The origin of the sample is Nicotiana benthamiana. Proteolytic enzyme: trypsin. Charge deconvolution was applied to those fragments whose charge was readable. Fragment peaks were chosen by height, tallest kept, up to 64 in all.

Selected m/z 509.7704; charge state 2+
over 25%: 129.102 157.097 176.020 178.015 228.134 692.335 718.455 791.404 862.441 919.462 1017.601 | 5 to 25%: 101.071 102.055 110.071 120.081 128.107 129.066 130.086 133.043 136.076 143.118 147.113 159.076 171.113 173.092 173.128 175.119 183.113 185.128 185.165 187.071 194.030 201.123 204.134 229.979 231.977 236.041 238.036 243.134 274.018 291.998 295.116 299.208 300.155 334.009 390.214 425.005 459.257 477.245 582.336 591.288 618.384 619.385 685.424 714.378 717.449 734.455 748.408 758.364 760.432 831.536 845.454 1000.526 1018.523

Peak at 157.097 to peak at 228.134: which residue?
Spacing 71.037 -> alanine (A), residue mass 71.037.

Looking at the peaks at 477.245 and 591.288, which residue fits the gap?
The peaks are 114.043 apart, matching asparagine (N) with residue mass 114.043.

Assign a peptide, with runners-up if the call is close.
1. VGAVTNSWGK - 99%

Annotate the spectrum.
101.071 = internal GA-CO | 129.066 = internal GA | 129.102 = a2+ | 130.086 = y1-NH3+ | 143.118 = internal AV-CO | 147.113 = y1+ | 157.097 = b2+ | 171.113 = internal AV | 173.128 = internal VT-CO | 183.113 = internal VT-H2O | 201.123 = internal VT | 204.134 = y2+ | 228.134 = b3+ | 390.214 = y3+ | 477.245 = y4+ | 591.288 = y5+ | 692.335 = y6+ | 791.404 = y7+ | 862.441 = y8+ | 919.462 = y9+

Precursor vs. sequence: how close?
+1.9 ppm, based on a calculated m/z of 509.7694.

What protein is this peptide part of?
RNA-binding protein 25 (LOC104230965, A0A1U7X5M4, Nicotiana sylvestris), residues 153 to 162; the same sequence is also encoded elsewhere (other genes: 1).

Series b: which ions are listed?
b2 and b3.

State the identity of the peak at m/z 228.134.
m/z 228.134 is identified as b3+, representing the first 3 residues (VGA), charge 1+.